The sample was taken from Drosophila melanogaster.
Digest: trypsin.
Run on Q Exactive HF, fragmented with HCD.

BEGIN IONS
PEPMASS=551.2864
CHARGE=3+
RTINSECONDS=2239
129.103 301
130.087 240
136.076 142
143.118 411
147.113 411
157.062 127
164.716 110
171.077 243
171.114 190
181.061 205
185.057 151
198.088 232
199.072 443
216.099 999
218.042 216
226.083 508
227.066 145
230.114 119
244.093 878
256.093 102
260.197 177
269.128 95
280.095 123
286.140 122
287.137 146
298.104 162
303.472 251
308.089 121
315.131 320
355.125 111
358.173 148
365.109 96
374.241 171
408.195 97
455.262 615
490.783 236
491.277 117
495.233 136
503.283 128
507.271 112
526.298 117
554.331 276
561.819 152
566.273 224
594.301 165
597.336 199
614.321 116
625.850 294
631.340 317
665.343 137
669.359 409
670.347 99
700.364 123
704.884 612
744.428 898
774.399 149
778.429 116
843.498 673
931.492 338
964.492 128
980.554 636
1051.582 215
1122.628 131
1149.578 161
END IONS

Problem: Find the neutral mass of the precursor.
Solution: Neutral mass: 1650.837 Da; formula: (m/z − 1.00728) × 3.

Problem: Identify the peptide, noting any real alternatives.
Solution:
1. NEASGAAAHVIQENIK, confident

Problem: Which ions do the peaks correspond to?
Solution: 147.113: y1 | 260.197: y2 | 374.241: y3 | 503.283: y4 | 631.340: y5 | 744.428: y6 | 843.498: y7 | 980.554: y8 | 490.783: y8²⁺ | 1051.582: y9 | 526.298: y9²⁺ | 1122.628: y10 | 561.819: y10²⁺ | 597.336: y11²⁺ | 625.850: y12²⁺ | 669.359: y13²⁺ | 704.884: y14²⁺ | 244.093: b2 | 315.131: b3 | 1149.578: b12 | 129.103: y1-H2O | 130.087: y1-NH3 | 614.321: y5-NH3 | 226.083: b2-H2O | 227.066: b2-NH3 | 298.104: b3-NH3 | 216.099: a2 | 287.137: a3
Probable second peptide in the scan: AVDYVVPGPGK/2 at m/z 551.30, with 171.114: b2 | 286.140: b3 | 455.262: y5 | 554.331: y6 | 931.492: y9